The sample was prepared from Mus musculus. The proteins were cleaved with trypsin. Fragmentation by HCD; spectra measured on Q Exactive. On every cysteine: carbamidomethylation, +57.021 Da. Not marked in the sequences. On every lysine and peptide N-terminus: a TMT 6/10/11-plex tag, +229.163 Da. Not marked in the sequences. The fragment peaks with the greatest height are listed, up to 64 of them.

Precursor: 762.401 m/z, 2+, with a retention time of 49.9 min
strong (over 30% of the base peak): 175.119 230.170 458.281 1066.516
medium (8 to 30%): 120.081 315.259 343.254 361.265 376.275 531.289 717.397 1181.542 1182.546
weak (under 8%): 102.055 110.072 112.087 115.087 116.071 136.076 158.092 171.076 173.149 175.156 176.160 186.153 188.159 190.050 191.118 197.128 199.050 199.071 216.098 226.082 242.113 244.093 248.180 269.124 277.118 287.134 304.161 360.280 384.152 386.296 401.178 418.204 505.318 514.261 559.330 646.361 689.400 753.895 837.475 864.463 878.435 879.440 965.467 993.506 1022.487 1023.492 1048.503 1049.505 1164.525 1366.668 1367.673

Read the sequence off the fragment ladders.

For the precursor at m/z 762.401 in charge state 2+, the neutral mass is 1522.787 Da.

From a start of water plus a proton (19.018), the y ions read from the C-terminal end:
y1 175.119: +156.101 = R
y2 304.161: +129.042 = E
y3 418.204: +114.043 = N
y4 531.289: +113.085 = L/I
y(n) 878.435: +347.146 = a stretch of undetermined residues
y(n) 965.467: +87.032 = S
y(n) 1066.516: +101.049 = T
y(n) 1181.542: +115.026 = maybe D
Subtracting the last y ion from MH+: 342.25 = L/I with the terminal +229.16

The b ladder begins at 1.007 (a proton) and is read from the N-terminus:
b1 343.254: +342.247 = L/I with the terminal +229.16
b2 458.281: +115.027 = maybe D
b3 559.330: +101.049 = T
b4 646.361: +87.031 = S
b5 717.397: +71.036 = A
b6 864.463: +147.066 = F
b7 993.506: +129.043 = E

Putting the steps together: L<gap 115.027>TSAFELNER. This is not a full sequence. Leu and Ile weigh the same, so both are written L.

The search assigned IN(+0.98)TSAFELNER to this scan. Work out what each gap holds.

N(+0.98) accounts for the 115.027 gap (calc. 115.027).
Whole peptide: calculated 1522.783 Da, measured 1522.787.

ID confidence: confident
Explained peaks:
102.055: E immonium
112.087: R-NH3 immonium
120.081: F immonium
158.092: y1-NH3
175.119: y1
216.098: internal NE-CO
226.082: internal NE-H2O
230.170: intact tag
244.093: internal NE
277.118: internal FE
287.134: y2-NH3
304.161: y2
315.259: a1
343.254: b1
401.178: y3-NH3
418.204: y3
458.281: b2
514.261: y4-NH3
531.289: y4
559.330: b3
646.361: b4
689.400: a5
717.397: b5
864.463: b6
878.435: y7
879.440: y7 isotope
965.467: y8
993.506: b7
1048.503: y9-H2O
1066.516: y9
1164.525: y10-NH3
1181.542: y10
1182.546: y10 isotope